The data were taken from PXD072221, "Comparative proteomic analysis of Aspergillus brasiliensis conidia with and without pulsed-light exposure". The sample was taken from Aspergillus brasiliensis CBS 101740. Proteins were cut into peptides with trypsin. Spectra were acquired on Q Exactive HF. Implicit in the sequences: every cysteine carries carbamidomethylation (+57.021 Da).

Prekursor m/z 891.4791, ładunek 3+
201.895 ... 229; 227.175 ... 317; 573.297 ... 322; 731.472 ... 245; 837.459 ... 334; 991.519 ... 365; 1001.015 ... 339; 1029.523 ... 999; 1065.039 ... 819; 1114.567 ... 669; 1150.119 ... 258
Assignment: LLFAVAGPDDAVQRVEPYIVGVMGR
ID confidence: 0.90
Mods: none
Formula: C121H194N32O34S
Calculated mass: 2671.4156 Da
Intensity explained: 71%
Protein: 6-phosphogluconate dehydrogenase NADP-binding domain-containing protein (ASPBRDRAFT_45500, A0A1L9UEX3)
Residues: 123-147
Protein's organism: Aspergillus brasiliensis
Residues whose order the peaks leave open: F3-A4, P8-D10, A11-R25
Fragment annotation: 227.175 -> b2; 837.459 -> y15 2+; 1001.015 -> y18 2+; 1029.523 -> y19 2+; 1065.039 -> y20 2+; 1114.567 -> y21 2+